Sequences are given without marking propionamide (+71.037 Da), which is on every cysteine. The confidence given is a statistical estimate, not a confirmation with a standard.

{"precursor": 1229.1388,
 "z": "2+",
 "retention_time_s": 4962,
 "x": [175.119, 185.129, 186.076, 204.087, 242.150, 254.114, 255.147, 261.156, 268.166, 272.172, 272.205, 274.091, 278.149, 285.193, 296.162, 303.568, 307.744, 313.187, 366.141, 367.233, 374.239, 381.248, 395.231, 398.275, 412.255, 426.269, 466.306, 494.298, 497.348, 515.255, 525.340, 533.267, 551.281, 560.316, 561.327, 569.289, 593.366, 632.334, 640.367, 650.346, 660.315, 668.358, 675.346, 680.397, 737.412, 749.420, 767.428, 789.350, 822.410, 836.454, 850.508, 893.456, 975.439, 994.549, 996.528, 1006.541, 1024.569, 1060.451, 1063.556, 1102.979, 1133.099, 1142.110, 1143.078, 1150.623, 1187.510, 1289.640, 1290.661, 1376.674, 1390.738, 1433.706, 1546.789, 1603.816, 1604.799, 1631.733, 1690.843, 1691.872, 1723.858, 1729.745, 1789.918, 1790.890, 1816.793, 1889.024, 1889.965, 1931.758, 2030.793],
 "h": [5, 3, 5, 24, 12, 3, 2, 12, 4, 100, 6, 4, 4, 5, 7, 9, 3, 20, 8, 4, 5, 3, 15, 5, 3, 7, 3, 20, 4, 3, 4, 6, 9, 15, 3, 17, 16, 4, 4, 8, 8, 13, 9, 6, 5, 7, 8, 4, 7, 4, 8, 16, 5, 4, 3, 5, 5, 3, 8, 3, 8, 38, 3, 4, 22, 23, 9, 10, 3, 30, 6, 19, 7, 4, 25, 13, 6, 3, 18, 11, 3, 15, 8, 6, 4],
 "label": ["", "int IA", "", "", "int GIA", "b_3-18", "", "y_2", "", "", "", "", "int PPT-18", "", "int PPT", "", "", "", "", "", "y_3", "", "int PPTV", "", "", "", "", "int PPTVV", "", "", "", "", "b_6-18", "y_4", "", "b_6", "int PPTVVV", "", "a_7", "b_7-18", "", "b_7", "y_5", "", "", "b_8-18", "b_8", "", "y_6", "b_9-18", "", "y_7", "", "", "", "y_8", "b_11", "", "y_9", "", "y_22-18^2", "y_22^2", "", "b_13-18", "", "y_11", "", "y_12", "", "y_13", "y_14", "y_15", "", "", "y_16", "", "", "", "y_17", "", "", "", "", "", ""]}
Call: SSPPTVVVSGIGSPEGIAFDWINK, very strong, 99%
Chemical formula: C112H173N27O35; Calculated monoisotopic mass: 2456.2587 Da; Share of listed intensity explained: 50%; Cleavages seen: 17 of 23; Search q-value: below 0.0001; Source protein: Low-density lipoprotein receptor-related protein 2 (LRP2, F1N6H1); Precursor neutral mass: 2456.263 Da; Stretches of unproven order: P3-V6, P14-E15, N23-K24

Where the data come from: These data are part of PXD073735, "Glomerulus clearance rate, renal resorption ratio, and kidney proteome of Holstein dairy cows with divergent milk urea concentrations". Species: Bos taurus. Kidney cortex and medulla powder was lysed, separated by SDS-PAGE, and each lane cut into 10 slices for in-gel trypsin digestion. Peptides were run on EASY-nLC 1200 C18 nanoLC with a Q Exactive HF Orbitrap; slice data merged per animal. Experimental condition: strain: German Holstein; material: kidney cortex and medulla; medium: total mixed ration, 15% crude protein. Proteolysis was carried out with trypsin. Instrument | Q Exactive HF.